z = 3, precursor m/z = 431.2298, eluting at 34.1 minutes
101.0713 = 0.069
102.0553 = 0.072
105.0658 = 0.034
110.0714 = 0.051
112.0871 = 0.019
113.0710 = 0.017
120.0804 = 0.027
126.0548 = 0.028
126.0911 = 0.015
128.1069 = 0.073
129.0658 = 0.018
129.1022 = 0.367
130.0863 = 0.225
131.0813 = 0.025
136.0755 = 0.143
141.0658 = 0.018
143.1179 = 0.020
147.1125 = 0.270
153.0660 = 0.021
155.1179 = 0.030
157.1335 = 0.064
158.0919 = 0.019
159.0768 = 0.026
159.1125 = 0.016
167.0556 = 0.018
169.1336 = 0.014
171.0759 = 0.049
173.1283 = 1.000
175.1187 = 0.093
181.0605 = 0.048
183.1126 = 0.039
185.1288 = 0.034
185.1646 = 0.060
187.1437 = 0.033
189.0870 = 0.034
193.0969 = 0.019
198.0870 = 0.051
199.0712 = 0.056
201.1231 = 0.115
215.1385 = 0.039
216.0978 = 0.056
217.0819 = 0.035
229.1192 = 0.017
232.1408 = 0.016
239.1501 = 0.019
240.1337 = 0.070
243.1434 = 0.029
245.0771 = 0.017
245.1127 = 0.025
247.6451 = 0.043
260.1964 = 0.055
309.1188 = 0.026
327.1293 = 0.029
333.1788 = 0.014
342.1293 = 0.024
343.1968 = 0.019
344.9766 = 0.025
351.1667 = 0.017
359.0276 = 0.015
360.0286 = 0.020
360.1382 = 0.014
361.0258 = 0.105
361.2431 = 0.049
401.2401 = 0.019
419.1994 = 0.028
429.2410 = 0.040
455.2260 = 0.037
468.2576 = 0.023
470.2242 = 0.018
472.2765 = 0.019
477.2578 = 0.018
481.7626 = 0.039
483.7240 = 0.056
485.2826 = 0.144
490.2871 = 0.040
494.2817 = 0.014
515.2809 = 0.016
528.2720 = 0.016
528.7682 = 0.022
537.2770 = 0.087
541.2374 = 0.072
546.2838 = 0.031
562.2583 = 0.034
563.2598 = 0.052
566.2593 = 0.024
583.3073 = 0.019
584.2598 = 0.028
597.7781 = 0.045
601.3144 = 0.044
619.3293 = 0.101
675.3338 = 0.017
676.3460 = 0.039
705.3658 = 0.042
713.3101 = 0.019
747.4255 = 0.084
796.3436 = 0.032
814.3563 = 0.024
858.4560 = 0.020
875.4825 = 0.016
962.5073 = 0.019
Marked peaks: 173.1283 = a2 | 129.1022 = y1-H2O | 147.1125 = y1 | 130.0863 = y1-NH3 | 201.1231 = b2 | 619.3293 = y5 | 537.2770 = y9-H2O(2+) | 747.4255 = y6 | 102.0553 = immonium E | 101.0713 = immonium Q | 199.0712 = internal ES-H2O | 216.0978 = internal SQ | 260.1964 = y2 | 198.0870 = internal SQ-H2O | 361.2431 = y3 | 601.3144 = y5-H2O | 429.2410 = y7-H2O(2+) | 490.2871 = y4 | 481.7626 = y8(2+) | 183.1126 = b2-H2O | 215.1385 = internal TI | 217.0819 = internal ES | 189.0870 = internal ES-CO | 187.1437 = internal TI-CO | 546.2838 = y9(2+) | 342.1293 = internal EET-H2O | 858.4560 = y7-NH3 | 472.2765 = y4-H2O | 962.5073 = y8 | 875.4825 = y7 | 360.1382 = internal EET
Putative peptide: SLESQKEETIK [99%]
Monoisotopic mass: 1290.6667 Da | Mass error: +0.7 ppm | Intensity explained: 57% | Termini: one end was not made by the enzyme

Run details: Biological source: Arabidopsis thaliana. Conditions of this sample: genotype: FER-GFP transgenic; treatment: FER-GFP pull-down. Peptides were produced with trypsin as the protease. Which instrument and fragmentation? Q Exactive Plus and HCD.